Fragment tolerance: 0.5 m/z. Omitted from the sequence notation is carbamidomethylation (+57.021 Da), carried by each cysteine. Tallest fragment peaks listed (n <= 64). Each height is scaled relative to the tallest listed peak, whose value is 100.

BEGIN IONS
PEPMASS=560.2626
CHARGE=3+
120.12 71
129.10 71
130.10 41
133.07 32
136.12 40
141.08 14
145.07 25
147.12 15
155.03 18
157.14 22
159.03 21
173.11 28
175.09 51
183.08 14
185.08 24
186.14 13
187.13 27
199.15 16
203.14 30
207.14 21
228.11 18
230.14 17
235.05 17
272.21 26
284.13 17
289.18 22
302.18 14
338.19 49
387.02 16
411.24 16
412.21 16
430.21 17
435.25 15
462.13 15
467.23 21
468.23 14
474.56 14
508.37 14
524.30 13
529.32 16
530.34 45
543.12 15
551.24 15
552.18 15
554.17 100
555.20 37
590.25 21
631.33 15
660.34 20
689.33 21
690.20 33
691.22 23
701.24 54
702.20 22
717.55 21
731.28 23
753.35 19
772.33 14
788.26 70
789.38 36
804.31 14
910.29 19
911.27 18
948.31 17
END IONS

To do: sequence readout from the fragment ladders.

The precursor ion at m/z 560.2626 carries charge 3+, so its neutral mass is 1677.766 Da.

From a start of water plus a proton (19.018), the y ions read from the C-terminal end:
y1 175.09: +156.07 = R
y2 338.19: +163.10 = Y
y3 467.23: +129.04 = E
y4 554.17: +86.94 = S
y5 701.24: +147.07 = F
y6 788.26: +87.02 = S
y7 948.31: +160.05 = C(+57.02)
Taking the last y ion from MH+ leaves 730.46 = a gap (residues unknown)

b series, reading in from the N-terminus, initial value a proton (1.007):
b2 203.14: +202.13 = perhaps A + M, or D + S, or T + T (order unknown)
b3 302.18: +99.04 = V
b4 430.21: +128.03 = K/Q
b6 660.34: +230.13 = perhaps D + D, or E + T, or M + V (order unknown)
b7 731.28: +70.94 = A

What the steps support is [202.13 Da]V(K/Q)[230.13 Da]ACSFSEYR; they leave the rest open.

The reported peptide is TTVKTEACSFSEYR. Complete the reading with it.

202.13: TT, 202.095 by calculation
230.13: TE, 230.090 by calculation
Whole peptide: calculated 1677.767 Da, measured 1677.766.

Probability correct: 0.99
Labelled peaks:
- y1, 175.09
- y2, 338.19
- y3, 467.23
- y4, 554.17
- y5, 701.24
- y6, 788.26
- y7, 948.31
- y7^2, 474.56
- y11^2, 689.33
- b2, 203.14
- b3, 302.18
- b4, 430.21
- b6, 660.34
- b7, 731.28
- b3-H2O, 284.13
- b4-H2O, 412.21
- imm. F, 120.12
- imm. Y, 136.12
- y4 13C, 555.20
- y5 13C, 702.20